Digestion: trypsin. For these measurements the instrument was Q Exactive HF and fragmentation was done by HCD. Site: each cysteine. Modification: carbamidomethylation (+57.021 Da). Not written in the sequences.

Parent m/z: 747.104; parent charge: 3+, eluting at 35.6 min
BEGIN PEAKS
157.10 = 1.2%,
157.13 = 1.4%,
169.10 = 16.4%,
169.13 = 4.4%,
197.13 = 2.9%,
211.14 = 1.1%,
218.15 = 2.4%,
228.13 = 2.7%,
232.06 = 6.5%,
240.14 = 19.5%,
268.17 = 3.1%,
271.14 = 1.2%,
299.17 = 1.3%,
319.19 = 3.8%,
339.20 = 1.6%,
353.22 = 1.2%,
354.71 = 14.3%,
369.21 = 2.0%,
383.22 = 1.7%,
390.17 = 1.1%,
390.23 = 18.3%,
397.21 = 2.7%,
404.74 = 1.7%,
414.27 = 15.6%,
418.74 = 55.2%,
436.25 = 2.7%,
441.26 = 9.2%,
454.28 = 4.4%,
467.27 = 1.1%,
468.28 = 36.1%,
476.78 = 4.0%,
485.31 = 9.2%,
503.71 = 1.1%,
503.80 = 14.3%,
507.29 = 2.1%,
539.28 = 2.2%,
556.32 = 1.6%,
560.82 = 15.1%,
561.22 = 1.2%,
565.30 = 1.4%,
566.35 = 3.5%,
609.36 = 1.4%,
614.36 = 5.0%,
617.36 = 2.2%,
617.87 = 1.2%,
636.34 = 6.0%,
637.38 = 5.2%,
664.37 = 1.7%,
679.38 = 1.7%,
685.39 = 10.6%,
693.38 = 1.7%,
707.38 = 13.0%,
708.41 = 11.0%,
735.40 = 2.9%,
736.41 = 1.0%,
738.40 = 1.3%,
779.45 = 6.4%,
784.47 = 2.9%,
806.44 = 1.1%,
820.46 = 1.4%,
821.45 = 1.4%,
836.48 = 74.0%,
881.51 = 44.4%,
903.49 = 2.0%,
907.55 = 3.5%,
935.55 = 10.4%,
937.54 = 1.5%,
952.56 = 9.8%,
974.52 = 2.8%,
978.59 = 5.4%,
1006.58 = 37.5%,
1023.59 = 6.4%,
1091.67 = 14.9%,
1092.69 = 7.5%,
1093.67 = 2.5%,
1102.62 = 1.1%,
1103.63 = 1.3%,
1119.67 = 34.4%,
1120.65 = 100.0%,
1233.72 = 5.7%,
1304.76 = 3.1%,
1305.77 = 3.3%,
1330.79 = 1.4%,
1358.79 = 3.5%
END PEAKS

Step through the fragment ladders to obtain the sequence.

Neutral mass 2238.290 Da (precursor m/z 747.104, 3+).

y ladder from the C-terminus, baseline water + proton = 19.018:
y2 218.15: +199.13 = a gap consistent with A + K
y4 414.27: +196.12 = a gap consistent with P + V
y5 485.31: +71.04 = A
y6 614.36: +129.05 = E
y7 685.39: +71.03 = A
y8 784.47: +99.08 = V
y9 881.51: +97.04 = P
y10 952.56: +71.05 = A
y11 1023.59: +71.03 = A
y12 1120.65: +97.06 = P
y13 1233.72: +113.07 = L/I
y14 1304.76: +71.04 = A
What remains between the final y ion and the whole peptide (MH+)? 934.54 = a gap, not read here

Take a proton (1.007) as the start and read the b series from the N-terminus:
b ion 467.27: +466.26 = a gap, not read here
b ion 566.35: +99.08 = V
b ion 637.38: +71.03 = A
b ion 708.41: +71.03 = A
b ion 779.45: +71.04 = A
b ion 836.48: +57.03 = G
b ion 935.55: +99.07 = V
b ion 1006.58: +71.03 = A
b ion 1119.67: +113.09 = L/I
b ion 1358.79: +239.12 = a gap, not read here

Together the steps give <466.26>VAAAGVALPAAPVAEA<196.12><199.13>, with each open stretch written as its mass. L stands for leucine or isoleucine, which have the same mass.

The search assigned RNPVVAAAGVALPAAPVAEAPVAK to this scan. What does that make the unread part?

Gap 466.26 -> RNPV (466.265)
Gap 196.12 -> PV (196.121)
Gap 199.13 -> AK (199.132)
Peptide mass: 2238.285 Da (calculated).

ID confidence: 99%
Fragment ions: 157.10 -> int GV; 169.10 -> int PA; 169.13 -> int PV-CO; 197.13 -> int PV; 211.14 -> int LP; 218.15 -> y2; 228.13 -> int AGV; 240.14 -> int PAA; 268.17 -> int APV; 271.14 -> int AAAG; 299.17 -> int AAGV; 319.19 -> b6^2; 339.20 -> int AAPV; 353.22 -> int ALPA; 354.71 -> b7^2; 390.23 -> b8^2; 397.21 -> int PVAE; 414.27 -> y4; 418.74 -> b9^2; 441.26 -> y9^2; 467.27 -> b4; 468.28 -> b10^2; 476.78 -> y10^2; 485.31 -> y5; 503.80 -> b11^2; 507.29 -> int PAAPVA; 560.82 -> y12^2; 565.30 -> int PVAEAP; 566.35 -> b5; 614.36 -> y6; 617.36 -> y13^2; 637.38 -> b6; 685.39 -> y7; 708.41 -> b7; 779.45 -> b8; 784.47 -> y8; 836.48 -> b9; 881.51 -> y9; 907.55 -> a10; 935.55 -> b10; 952.56 -> y10; 978.59 -> a11; 1006.58 -> b11; 1023.59 -> y11; 1091.67 -> a12; 1119.67 -> b12; 1120.65 -> y12; 1233.72 -> y13; 1304.76 -> y14; 1305.77 -> y14 13C; 1358.79 -> b15